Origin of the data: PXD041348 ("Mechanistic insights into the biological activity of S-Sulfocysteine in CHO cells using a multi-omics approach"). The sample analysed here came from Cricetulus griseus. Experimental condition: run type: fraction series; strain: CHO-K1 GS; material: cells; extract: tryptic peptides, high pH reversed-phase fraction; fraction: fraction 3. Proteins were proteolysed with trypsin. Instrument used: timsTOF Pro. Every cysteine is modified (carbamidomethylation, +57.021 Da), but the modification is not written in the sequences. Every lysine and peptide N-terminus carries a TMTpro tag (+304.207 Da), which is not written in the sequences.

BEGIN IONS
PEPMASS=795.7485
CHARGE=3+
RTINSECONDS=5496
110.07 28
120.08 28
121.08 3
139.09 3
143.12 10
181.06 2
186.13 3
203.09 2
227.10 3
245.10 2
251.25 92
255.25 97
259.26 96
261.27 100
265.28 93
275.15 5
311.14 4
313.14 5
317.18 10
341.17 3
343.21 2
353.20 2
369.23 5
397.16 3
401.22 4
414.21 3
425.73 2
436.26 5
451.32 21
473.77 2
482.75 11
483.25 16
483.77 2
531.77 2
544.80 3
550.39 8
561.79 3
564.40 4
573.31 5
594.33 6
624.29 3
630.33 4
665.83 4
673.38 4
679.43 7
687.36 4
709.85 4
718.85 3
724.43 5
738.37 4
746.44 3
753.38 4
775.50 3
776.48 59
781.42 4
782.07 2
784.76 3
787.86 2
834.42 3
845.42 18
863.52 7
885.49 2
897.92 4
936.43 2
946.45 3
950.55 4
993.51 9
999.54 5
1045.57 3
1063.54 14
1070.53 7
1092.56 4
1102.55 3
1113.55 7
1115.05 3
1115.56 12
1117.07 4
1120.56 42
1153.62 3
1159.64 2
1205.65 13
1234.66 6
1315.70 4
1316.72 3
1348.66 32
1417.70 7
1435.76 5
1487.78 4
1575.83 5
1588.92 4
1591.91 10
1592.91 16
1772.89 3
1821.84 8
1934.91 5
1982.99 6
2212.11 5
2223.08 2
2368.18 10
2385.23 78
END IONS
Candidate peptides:
1. RPDQTWVQCDACLK: good, 90%
Modifications: only the fixed ones
Backbone bonds with an ion: 7 of 13
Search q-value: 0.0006
Precursor neutral mass: 2384.224 Da
Stretches of unproven order: R1-W6, D10-A11
Matched peaks: 451.32 = y1, 544.80 = b6²⁺, 564.40 = y2, 594.33 = b7²⁺, 724.43 = y3, 738.37 = b9²⁺, 885.49 = b5-NH3, 1070.53 = y6, 1315.70 = b8, 1821.84 = b12, 1934.91 = b13, 2385.23 = prec